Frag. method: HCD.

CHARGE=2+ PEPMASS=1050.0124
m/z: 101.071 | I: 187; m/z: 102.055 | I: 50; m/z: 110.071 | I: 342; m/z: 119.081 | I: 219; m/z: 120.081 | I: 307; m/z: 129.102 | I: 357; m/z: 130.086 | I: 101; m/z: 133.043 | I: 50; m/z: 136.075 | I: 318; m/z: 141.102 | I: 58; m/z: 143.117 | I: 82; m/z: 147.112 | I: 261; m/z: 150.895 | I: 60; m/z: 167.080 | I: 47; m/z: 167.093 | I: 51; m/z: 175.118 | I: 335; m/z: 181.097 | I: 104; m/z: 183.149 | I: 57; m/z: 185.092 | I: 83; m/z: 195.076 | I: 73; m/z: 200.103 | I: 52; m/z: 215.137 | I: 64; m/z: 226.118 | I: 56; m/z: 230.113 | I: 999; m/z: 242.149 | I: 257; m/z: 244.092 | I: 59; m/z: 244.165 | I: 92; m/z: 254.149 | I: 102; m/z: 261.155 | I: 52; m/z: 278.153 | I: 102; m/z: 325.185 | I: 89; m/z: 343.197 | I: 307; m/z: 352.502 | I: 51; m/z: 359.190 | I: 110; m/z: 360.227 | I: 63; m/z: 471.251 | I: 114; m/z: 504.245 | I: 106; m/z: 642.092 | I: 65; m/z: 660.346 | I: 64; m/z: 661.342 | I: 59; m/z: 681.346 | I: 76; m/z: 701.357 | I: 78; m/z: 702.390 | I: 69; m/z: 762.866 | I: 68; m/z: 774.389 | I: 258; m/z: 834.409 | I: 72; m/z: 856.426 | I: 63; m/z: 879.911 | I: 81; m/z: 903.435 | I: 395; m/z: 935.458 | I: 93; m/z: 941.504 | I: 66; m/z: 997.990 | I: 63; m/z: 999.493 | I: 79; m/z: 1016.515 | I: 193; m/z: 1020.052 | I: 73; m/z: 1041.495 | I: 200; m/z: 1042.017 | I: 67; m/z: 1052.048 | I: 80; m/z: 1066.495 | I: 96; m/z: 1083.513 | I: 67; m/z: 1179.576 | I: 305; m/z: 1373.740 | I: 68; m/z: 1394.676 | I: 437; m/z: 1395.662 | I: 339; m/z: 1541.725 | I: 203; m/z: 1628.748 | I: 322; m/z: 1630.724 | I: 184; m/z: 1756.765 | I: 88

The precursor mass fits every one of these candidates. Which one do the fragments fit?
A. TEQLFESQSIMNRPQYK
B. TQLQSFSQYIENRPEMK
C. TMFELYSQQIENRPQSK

TQLQSFSQYIENRPEMK, listed as B.

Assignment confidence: 99%
Fragment assignments: 230.113: b(2), 1394.676: y(11), 903.435: y(7), 129.102: y(1)-H2O, 1628.748: y(13), 136.075: imm(Y), 120.081: imm(F), 343.197: b(3), 1179.576: y(9), 147.112: y(1), 774.389: y(6), 242.149: QL internal, 1541.725: y(12), 1041.495: prec-NH3^2, 1016.515: y(8), 101.071: imm(Q), 471.251: b(4), 504.245: y(4), 278.153: y(2), 130.086: y(1)-NH3, 1066.495: b(9)-NH3, 935.458: y(15)^2, 325.185: b(3)-H2O, 999.493: y(16)^2, 762.866: y(12)-NH3^2, 1083.513: b(9), 660.346: y(5), 244.092: EN internal, 102.055: imm(E)